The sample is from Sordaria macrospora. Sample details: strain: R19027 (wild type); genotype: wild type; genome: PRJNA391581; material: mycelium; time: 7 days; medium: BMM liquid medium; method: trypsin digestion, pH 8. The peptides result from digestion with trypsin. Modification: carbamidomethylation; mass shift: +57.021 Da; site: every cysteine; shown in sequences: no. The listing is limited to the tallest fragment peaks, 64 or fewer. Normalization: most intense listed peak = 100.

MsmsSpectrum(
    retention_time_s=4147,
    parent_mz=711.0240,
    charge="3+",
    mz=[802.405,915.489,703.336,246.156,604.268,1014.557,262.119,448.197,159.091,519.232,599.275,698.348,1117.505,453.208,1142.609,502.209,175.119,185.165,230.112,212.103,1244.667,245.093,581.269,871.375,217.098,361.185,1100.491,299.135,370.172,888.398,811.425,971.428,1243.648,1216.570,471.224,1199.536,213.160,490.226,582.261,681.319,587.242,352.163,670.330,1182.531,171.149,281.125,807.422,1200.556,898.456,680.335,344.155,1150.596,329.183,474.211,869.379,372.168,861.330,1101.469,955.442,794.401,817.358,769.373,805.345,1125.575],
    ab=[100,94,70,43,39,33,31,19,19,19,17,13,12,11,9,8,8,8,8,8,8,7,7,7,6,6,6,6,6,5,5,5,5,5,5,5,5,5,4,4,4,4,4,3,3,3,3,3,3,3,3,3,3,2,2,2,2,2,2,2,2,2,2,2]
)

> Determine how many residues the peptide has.
A total of 19 residues.

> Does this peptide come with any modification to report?
No modifications to list.

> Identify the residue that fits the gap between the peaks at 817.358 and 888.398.
Spacing 71.040 -> alanine (A), residue mass 71.037.

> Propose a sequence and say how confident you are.
#1 FNWAPNSATQVIVVNEDAR | firm

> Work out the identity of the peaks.
175.119 y1; 246.156 y2; 361.185 y3; 490.226 y4; 604.268 y5; 703.336 y6; 802.405 y7; 915.489 y8; 1014.557 y9; 1142.609 y10; 262.119 b2; 448.197 b3; 519.232 b4; 817.358 b7; 888.398 b8; 1117.505 b10; 1216.570 b11; 344.155 y3-NH3; 587.242 y5-NH3; 898.456 y8-NH3; 245.093 b2-NH3; 502.209 b4-NH3; 871.375 b8-NH3; 971.428 b9-H2O; 1199.536 b11-NH3; 185.165 int(VI-CO); 212.103 int(PN); 213.160 int(VI); 230.112 int(TQ); 281.125 int(PNS-H2O); 299.135 int(PNS); 329.183 int(TQV); 370.172 int(APNS); 372.168 int(NWA); 599.275 int(PNSATQ); 159.091 W immonium

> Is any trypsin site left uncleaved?
No missed sites.